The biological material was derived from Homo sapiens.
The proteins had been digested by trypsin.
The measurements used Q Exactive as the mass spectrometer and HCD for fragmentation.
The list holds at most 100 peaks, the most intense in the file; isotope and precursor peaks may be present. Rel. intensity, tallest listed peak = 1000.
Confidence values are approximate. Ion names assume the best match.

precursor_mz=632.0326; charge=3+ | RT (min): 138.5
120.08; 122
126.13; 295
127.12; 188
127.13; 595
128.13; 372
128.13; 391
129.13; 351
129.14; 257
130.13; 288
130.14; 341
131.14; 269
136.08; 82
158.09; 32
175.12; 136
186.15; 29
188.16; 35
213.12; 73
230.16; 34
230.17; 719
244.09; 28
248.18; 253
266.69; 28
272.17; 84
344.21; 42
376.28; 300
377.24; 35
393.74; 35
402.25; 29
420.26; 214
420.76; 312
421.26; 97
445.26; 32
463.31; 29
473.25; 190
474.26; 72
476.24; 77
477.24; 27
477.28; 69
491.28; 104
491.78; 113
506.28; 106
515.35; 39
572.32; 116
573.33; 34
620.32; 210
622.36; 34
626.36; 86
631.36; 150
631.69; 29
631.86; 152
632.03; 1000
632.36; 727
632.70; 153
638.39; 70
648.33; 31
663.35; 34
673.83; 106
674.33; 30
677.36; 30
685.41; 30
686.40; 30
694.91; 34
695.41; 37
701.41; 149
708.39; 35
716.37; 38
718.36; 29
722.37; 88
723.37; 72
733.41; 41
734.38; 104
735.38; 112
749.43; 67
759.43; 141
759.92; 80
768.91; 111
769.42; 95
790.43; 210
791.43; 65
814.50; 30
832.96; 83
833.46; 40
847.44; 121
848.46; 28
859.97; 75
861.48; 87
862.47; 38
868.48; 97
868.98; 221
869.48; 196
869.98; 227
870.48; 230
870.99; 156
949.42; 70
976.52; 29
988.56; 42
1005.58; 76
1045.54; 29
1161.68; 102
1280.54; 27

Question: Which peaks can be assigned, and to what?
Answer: 120.08 Imm-F | 126.13 reporter | 127.12 reporter | 127.13 reporter | 128.13 reporter | 128.13 reporter | 129.13 reporter | 129.14 reporter | 130.13 reporter | 130.14 reporter | 131.14 reporter | 230.17 tag ion | 266.69 y2²⁺ | 376.28 y1 | 377.24 b1 | 506.28 b2 | 515.35 y2-NH3 | 620.32 b3 | 626.36 precursor-NH3³⁺ | 632.03 precursor³⁺ | 632.36 precursor³⁺ M+1 | 632.70 precursor³⁺ M+2 | 694.91 y11²⁺ | 695.41 y11²⁺ M+1 | 701.41 y4-NH3 | 716.37 b4-NH3 | 733.41 b4 | 759.43 y12²⁺ | 790.43 b5 | 791.43 b5 M+1 | 814.50 y5-NH3 | 976.52 b7 | 988.56 y7-NH3 | 1005.58 y7 | 1045.54 b8-H2O | 1161.68 y9

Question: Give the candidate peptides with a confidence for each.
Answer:
1. [TMT6plex]-FENLGVSSLGERK[TMT6plex] (99%)

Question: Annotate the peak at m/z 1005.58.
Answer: m/z 1005.58 represents y7, namely the last 7 residues (SSLGERK), charge 1+.

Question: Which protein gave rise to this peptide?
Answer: Deoxynucleoside triphosphate triphosphohydrolase SAMHD1 (SAMHD1, Q9Y3Z3), residues 86 to 98.

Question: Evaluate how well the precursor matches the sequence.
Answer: The calculated m/z is 632.0315, so the error is +1.8 ppm.

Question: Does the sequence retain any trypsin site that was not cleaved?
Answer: 1, on the C-terminal side of R12.